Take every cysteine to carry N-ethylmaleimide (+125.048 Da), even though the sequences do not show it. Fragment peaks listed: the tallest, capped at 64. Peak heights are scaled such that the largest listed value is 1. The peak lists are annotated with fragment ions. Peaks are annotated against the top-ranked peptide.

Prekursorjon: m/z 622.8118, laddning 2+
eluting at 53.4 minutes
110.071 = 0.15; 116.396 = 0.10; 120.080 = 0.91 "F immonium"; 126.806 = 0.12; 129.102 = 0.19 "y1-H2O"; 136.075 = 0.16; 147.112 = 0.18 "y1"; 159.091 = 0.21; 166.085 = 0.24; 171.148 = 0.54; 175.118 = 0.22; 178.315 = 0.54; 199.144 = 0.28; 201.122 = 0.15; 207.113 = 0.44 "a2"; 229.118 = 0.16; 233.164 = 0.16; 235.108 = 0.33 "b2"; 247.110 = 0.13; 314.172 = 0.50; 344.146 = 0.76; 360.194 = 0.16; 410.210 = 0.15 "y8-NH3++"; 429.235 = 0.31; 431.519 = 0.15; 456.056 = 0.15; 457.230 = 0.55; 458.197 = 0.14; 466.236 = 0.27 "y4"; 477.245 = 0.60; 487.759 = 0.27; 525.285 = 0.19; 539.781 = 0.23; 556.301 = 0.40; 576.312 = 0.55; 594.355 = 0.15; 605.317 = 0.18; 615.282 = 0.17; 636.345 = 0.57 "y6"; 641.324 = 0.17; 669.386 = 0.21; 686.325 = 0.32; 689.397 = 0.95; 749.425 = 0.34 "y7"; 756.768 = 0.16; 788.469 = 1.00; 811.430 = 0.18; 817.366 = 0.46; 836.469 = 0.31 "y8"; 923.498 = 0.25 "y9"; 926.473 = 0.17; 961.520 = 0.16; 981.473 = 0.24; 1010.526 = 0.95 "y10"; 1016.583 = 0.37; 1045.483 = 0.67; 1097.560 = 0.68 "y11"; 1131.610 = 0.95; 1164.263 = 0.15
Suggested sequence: FSSSSLGIMSTK (prob. 99%)
Modifications: none | Molecular formula: C53H89N13O19S | Error: -2.2 ppm | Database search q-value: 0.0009 | Neutral mass: 1243.609 Da | Residues whose order the peaks leave open: G7-I8, M9-T11

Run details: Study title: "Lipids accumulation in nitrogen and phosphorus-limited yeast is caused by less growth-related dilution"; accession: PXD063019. The study's record names Yarrowia lipolytica and Rhodotorula toruloides. Sample details: strain: IFO0880; material: cells; method: label-free data-dependent acquisition, Orbitrap Fusion Lumos. Protease for the digest: trypsin. Fragmentation was carried out by HCD.